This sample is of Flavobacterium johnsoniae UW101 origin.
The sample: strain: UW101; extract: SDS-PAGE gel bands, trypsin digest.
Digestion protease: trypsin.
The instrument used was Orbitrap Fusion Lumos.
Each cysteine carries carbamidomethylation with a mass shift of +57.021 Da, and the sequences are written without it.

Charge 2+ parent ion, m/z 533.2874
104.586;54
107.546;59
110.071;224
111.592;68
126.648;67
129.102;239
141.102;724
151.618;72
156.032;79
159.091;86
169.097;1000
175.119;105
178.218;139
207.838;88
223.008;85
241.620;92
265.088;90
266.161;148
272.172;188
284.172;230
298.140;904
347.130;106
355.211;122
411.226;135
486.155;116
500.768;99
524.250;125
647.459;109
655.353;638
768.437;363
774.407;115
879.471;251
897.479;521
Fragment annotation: 284.172 y2, 355.211 y3, 655.353 y6, 768.437 y7, 897.479 y8, 169.097 b2, 298.140 b3, 411.226 b4, 129.102 y1-18, 266.161 y2-18, 879.471 y8-18, 141.102 a2, 110.071 imm. H
Possible identities: {"[Delta:H(2)C(2)]-AAEIAQTAHK": "80%"}
Measured neutral mass: 1064.560 Da